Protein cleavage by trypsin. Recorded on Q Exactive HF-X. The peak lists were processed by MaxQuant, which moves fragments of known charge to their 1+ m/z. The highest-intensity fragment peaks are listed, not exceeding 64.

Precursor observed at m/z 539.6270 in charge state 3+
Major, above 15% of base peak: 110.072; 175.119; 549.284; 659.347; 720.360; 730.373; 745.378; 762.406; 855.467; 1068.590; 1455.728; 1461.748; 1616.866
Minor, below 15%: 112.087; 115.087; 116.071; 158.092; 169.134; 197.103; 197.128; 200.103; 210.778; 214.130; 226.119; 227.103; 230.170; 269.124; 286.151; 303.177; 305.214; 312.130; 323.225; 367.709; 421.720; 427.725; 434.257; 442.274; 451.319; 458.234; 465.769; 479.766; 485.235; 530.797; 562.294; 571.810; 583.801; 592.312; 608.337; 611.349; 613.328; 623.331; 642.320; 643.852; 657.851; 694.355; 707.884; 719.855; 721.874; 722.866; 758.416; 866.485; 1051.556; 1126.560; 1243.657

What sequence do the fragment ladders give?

Precursor m/z = 539.6270, charge = 3+, neutral mass = 1615.859 Da.

Take water plus a proton (19.018) as the start and read the y series from the C-terminus:
y1 175.119: +156.101 = R
y2 303.177: +128.058 = Q
y ion 562.294: +259.117 = tentatively C(+57.02) + V, or M + Q, order unknown
y ion 659.347: +97.053 = P
y ion 758.416: +99.069 = V
y ion 855.467: +97.051 = P
y ion 1068.590: +213.123 = tentatively G + R, or N + V, order unknown
Beyond the last y ion, up to the whole peptide (MH+): 548.28 = tentatively D + E, or M(+15.99) + P, after taking off the terminal +304.21, order unknown

In the b series, reading runs from the N-terminus and begins at a proton (1.007):
b1 434.257: +433.250 = E with the terminal +304.21
b2 549.284: +115.027 = D
b4 762.406: +213.122 = tentatively G + R, or N + V, order unknown
b ion 1243.657: +481.251 = a stretch of undetermined residues
From the last b ion to the whole peptide (MH+, less water): 355.20 = a stretch of undetermined residues

The complement of y 562.294 lies 188.08 from b 1243.657: tentatively G + M, or S + T, order unknown
The complement of y 303.177 lies 71.04 from b 1243.657: A

The steps fix (+304.21)-ED{213.122}PVP{188.08}AQR, where a mass stands for residues that they leave open.

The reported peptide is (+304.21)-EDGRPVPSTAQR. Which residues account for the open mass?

GR weighs 213.123, for the gap of 213.122.
ST weighs 188.080, for the gap of 188.08.
The whole peptide comes to 1615.860 Da, against 1615.859 measured.

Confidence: firm
Annotation:
mz,ion
112.087,Imm-R-NH3
158.092,y(1)-NH3
169.134,PV-CO internal
175.119,y(1)
197.128,PV internal
200.103,AQ internal
214.130,GR internal
286.151,y(2)-NH3
303.177,y(2)
305.214,cleaved tag
421.720,b(5)-NH3^2+
434.257,b(1)
458.234,y(4)-NH3
479.766,b(6)^2+
485.235,PSTAQ internal
549.284,b(2)
562.294,y(5)
571.810,b(8)^2+
583.801,y(11)-NH3^2+
592.312,y(11)^2+
613.328,b(9)-H2O^2+
642.320,y(6)-NH3
657.851,b(10)^2+
659.347,y(6)
721.874,b(11)^2+
745.378,b(4)-NH3
758.416,y(7)
762.406,b(4)
855.467,y(8)
1051.556,y(10)-NH3
1068.590,y(10)
1243.657,b(9)
1616.866,prec